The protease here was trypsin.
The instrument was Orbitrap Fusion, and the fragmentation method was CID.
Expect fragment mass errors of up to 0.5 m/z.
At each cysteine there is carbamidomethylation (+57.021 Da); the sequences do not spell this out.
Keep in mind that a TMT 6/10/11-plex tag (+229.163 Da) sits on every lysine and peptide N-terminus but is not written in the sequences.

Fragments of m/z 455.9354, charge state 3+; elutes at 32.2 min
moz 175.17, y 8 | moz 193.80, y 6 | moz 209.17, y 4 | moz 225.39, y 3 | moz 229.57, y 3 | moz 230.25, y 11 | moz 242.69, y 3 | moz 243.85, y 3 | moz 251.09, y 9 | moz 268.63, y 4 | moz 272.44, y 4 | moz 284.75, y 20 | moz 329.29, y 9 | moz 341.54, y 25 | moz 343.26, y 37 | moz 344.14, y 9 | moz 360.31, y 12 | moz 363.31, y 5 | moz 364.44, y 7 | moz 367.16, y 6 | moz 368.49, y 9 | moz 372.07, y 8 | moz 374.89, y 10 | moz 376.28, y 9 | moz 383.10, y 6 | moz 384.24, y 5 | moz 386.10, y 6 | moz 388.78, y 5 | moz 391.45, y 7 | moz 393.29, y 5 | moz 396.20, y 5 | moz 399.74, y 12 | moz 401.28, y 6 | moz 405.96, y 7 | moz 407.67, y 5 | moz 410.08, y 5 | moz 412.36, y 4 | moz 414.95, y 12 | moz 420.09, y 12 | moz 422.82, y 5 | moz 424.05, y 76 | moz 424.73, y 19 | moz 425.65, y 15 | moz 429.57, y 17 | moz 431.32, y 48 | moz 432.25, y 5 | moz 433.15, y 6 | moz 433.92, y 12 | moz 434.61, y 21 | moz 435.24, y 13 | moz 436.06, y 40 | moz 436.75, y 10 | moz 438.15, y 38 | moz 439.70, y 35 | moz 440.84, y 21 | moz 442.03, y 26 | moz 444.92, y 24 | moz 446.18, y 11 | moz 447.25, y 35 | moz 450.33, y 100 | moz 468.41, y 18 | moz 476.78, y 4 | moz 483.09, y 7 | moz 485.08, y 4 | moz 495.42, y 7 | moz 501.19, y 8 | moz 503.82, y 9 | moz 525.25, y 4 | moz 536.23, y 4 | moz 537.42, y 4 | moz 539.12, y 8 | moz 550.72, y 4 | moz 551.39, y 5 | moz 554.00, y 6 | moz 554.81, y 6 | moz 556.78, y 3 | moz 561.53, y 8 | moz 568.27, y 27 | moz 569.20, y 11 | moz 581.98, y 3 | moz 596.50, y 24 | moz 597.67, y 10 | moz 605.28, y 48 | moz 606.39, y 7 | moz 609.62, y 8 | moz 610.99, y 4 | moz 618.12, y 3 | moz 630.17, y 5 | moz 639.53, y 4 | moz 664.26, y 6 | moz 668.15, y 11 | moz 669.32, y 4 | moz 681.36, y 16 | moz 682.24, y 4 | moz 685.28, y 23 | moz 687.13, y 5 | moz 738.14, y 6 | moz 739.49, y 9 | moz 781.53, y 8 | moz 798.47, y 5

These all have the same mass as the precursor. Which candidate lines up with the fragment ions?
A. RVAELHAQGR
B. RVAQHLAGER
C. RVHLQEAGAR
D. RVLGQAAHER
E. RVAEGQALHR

Final answer: A, RVAELHAQGR. The matched b and y ions number 21 for A, 12 for B, 9 for C, 8 for D and 16 for E.

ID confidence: very strong, 99%
Peak labels:
450.33	parent-H2O^3
431.32	y4
343.26	b4^2
568.27	y5
341.54	y6^2
596.50	b9^2
685.28	b4
284.75	y5^2
681.36	y6
360.31	y3
399.74	b5^2
569.20	y5 isotope
503.82	b7^2
175.17	y1
432.25	y4 isotope
798.47	b5
682.24	y6 isotope